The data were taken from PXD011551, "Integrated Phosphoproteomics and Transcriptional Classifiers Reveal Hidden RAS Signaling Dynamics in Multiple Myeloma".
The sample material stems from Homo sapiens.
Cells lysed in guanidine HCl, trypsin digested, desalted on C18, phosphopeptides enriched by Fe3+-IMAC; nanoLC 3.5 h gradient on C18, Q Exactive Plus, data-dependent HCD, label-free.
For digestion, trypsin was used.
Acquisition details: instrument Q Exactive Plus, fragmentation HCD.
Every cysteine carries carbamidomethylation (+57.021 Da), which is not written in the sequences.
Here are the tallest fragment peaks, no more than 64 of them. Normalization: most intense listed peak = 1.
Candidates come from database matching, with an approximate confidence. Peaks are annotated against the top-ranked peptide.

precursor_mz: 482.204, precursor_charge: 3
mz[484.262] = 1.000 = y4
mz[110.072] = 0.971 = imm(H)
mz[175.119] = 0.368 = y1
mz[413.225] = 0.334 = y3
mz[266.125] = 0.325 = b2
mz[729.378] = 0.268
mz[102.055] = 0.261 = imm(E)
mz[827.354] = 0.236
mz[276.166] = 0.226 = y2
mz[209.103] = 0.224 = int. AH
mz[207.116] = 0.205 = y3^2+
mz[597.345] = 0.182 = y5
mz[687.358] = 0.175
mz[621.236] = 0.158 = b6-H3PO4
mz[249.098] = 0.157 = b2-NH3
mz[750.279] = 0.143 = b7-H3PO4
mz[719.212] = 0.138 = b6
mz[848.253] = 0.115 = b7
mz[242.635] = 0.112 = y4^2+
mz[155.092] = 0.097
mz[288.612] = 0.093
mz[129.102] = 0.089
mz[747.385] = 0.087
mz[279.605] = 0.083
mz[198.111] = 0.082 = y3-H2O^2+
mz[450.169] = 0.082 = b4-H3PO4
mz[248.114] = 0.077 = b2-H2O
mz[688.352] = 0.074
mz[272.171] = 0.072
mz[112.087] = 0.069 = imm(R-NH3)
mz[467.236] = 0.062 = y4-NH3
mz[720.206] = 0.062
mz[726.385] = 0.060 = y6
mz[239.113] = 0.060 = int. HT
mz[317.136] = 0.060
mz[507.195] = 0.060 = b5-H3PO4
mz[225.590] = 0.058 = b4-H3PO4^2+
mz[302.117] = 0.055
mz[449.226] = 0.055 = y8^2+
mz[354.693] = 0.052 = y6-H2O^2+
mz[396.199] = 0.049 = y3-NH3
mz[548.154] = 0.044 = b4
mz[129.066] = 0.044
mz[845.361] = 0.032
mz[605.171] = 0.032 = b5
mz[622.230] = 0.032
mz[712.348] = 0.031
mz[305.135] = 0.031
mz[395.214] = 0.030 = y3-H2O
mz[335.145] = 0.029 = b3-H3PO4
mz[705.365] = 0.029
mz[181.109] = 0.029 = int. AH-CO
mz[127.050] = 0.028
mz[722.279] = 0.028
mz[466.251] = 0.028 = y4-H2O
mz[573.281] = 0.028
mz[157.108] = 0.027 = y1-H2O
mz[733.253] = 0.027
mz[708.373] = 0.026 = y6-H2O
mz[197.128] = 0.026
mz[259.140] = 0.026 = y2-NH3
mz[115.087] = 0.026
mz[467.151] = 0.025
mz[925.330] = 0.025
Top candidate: HQS[Phospho]DGNEIAHTR
Reliability: 0.99
Next best: nothing close
Mods: phosphorylation on S3; Calculated monoisotopic mass: 1443.5892 Da; Matched intensity: 76%; Protein's organism: Homo sapiens